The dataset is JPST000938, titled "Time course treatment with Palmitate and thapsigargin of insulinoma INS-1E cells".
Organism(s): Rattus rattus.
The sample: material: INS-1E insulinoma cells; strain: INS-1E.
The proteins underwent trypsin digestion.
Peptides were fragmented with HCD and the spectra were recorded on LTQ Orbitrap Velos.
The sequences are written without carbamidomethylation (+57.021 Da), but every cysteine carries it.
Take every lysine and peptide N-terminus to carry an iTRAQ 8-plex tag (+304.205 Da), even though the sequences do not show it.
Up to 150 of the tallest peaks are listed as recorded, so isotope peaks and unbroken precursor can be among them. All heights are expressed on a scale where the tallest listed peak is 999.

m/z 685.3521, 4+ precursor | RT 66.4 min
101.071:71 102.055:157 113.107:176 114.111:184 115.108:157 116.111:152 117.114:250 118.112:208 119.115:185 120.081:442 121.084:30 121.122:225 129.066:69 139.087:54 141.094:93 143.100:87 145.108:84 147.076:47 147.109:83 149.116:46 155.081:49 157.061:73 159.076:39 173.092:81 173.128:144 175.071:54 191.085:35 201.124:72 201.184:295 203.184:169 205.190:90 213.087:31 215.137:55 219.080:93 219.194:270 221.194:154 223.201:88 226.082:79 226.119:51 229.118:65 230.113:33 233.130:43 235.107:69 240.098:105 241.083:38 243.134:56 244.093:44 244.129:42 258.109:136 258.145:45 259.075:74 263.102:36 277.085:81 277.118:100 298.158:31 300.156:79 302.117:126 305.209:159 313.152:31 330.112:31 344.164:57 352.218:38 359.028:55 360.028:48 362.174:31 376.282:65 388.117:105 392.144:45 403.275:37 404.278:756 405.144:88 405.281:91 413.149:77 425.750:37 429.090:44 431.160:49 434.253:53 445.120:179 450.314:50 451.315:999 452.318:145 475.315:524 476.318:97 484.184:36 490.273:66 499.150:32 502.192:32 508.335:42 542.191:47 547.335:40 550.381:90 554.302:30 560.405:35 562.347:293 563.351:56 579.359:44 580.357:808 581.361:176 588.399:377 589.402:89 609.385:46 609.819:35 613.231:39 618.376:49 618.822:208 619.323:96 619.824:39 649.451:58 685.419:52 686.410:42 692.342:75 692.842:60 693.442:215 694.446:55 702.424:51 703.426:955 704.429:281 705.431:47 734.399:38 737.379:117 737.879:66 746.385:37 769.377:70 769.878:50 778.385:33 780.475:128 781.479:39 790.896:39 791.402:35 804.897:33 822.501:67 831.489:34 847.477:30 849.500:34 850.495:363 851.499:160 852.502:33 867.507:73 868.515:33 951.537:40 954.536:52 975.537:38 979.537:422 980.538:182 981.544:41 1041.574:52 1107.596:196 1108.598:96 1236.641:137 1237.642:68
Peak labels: y(1) +K 451.32 | y(2) +E 580.36 | y(3) +L 693.44 | y(4) +S 780.48 | y(5) +S 867.51 | y(5)^2 434.25 | y(6) +S 954.54 | y(7) +S 1041.57 | b(1) +V 404.28 | b(2) +A 475.32 | b(3) +L 588.40 | b(4) +D 703.43 | b(5) +F 850.50 | b(6) +E 979.54 | b(7) +Q 1107.60 | b(8) +E 1236.64 | y(2)-H2O 562.35 | y(5)-H2O 849.50 | a(1) 376.28 | a(3) 560.41 | a(5) 822.50 | a(6) 951.54 | internal SS-CO 147.08 | internal AT-H2O 155.08 | internal SS-H2O 157.06 | internal AS 159.08 | internal AT 173.09 | internal SL-CO 173.13 | internal SS 175.07 | internal M[Oxidation]A-CO 191.09 | internal SL 201.12 | internal LE-CO 215.14 | internal M[Oxidation]A 219.08 | internal ATA-H2O 226.12 | internal LD 229.12 | internal AAS 230.11 | internal DF-CO 235.11 | internal EQ-H2O 240.10 | internal LE 243.13 | internal ATA 244.13 | internal EQ 258.11 | internal EM[Oxidation]-H2O 259.08 | internal DF 263.10 | internal EM[Oxidation] 277.09 | internal FE 277.12 | internal ALD 300.16 | internal DFE 392.14 | internal QEM[Oxidation] 405.14 | imm. Q 101.07 | imm. E 102.06 | cleaved tag 305.21 | tag reporter 113.11 | tag reporter 114.11 | tag reporter 115.11 | tag reporter 116.11 | tag reporter 117.11 | tag reporter 118.11 | tag reporter 119.12 | tag reporter 121.12 | b(1)+i 405.28 | y(1)+i 452.32 | b(2)+i 476.32 | y(2)-H2O+i 563.35 | y(2)+i 581.36 | b(3)+i 589.40 | y(3)+i 694.45 | b(4)+i 704.43 | b(4)+2i 705.43 | y(4)+i 781.48 | b(5)+i 851.50 | b(5)+2i 852.50 | y(5)+i 868.52 | b(6)+i 980.54 | b(6)+2i 981.54 | b(7)+i 1108.60 | b(8)+i 1237.64
Ranked matches:
* VALDFEQEM[Oxidation]ATAASSSSLEK: 99%
Formula: C103[13C]14H192N28[15N]2O42S | Theoretical neutral mass: 2737.3942 Da | Error: -5.4 ppm | Intensity explained: 70% | Bonds covered: 15 of 19 | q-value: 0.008 | Cleavage: one end was not made by the enzyme | Order not fixed by the main ion series: M9-A13